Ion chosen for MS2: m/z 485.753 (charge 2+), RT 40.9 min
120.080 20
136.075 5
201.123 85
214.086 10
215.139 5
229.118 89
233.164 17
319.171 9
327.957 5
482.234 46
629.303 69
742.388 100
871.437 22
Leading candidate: VEIFYSGR
How sure: near certain, 99%
Chemical formula: C45H67N11O13
Intensity explained: 92%
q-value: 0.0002
From protein: Galectin-3-binding protein (CANT1, A0A8C0RWJ2)
Position in protein: 414-421
Stretches of unproven order: S6-R8
Interpreted peaks: imm(F) 120.080, imm(Y) 136.075, a2 201.123, b2 229.118, y3 319.171, y4 482.234, y5 629.303, y6 742.388, y7 871.437

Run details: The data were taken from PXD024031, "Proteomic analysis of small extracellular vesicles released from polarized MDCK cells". Species of origin: Canis lupus familiaris. Conditions of this sample: strain: MDCK; material: small extracellular vesicles (100,000 g pellet) from conditioned medium; medium: culture medium without fetal bovine serum. Enzymatic digestion was performed using trypsin. Instrument used: Q Exactive.